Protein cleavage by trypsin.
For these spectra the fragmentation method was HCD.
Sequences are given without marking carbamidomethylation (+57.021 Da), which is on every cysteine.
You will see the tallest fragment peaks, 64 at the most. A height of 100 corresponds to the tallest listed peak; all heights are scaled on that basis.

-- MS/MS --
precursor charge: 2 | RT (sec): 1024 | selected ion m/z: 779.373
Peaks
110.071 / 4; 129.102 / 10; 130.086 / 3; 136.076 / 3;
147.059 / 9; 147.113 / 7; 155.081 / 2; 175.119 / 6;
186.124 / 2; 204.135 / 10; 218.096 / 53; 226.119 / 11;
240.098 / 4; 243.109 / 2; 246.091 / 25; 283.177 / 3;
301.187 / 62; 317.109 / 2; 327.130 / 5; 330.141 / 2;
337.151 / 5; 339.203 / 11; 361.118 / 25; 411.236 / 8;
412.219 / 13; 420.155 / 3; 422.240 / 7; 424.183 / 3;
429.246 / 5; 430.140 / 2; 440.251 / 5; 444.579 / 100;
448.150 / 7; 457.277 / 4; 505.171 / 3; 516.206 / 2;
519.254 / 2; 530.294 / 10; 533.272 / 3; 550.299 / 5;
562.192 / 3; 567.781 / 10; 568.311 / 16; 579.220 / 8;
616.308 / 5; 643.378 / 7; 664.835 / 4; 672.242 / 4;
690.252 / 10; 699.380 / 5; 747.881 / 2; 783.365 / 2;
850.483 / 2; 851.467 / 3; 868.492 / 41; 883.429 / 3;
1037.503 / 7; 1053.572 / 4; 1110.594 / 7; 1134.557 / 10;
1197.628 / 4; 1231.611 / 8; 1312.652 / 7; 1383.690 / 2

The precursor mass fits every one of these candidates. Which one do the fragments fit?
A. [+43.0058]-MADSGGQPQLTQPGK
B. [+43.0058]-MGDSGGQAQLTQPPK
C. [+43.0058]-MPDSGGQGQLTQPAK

[+43.0058]-MADSGGQPQLTQPGK, listed as A. b and y ions matched in the spectrum: 18 for A, 2 for B and 2 for C.

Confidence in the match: 99%
Assigned peaks: 147.113 [y1] | 204.135 [y2] | 301.187 [y3] | 429.246 [y4] | 530.294 [y5] | 643.378 [y6] | 868.492 [y8] | 1053.572 [y10] | 1110.594 [y11] | 1197.628 [y12] | 1312.652 [y13] | 1383.690 [y14] | 246.091 [b2] | 361.118 [b3] | 448.150 [b4] | 505.171 [b5] | 562.192 [b6] | 690.252 [b7] | 129.102 [y1-H2O] | 130.086 [y1-NH3] | 186.124 [y2-H2O] | 283.177 [y3-H2O] | 411.236 [y4-H2O] | 412.219 [y4-NH3] | 850.483 [y8-H2O] | 851.467 [y8-NH3] | 430.140 [b4-H2O] | 672.242 [b7-H2O] | 147.059 [a1] | 218.096 [a2] | 420.155 [a4] | 155.081 [internal-PG] | 226.119 [internal-QP] | 243.109 [internal-GGQ] | 317.109 [internal-DSGG] | 330.141 [internal-SGGQ] | 339.203 [internal-PQL] | 440.251 [internal-PQLT] | 568.311 [internal-PQLTQ]